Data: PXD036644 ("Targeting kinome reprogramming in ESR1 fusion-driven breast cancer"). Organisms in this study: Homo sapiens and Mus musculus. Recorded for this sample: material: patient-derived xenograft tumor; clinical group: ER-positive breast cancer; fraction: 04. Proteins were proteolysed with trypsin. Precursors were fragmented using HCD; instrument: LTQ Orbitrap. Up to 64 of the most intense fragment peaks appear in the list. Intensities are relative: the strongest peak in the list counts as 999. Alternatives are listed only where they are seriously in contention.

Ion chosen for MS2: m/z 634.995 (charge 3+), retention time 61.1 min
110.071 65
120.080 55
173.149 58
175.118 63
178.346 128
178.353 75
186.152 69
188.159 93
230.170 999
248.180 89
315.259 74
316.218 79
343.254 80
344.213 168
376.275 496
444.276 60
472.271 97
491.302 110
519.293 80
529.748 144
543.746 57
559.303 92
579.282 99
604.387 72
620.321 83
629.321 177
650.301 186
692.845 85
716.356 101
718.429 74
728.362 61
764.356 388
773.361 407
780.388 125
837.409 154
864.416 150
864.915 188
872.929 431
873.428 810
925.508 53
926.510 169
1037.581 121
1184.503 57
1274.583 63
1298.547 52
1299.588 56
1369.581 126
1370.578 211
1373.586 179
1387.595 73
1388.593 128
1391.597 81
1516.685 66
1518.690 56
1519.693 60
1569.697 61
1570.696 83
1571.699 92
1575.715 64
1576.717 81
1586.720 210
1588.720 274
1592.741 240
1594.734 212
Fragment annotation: none
First choice: not identified
Observed mass: 1901.963 Da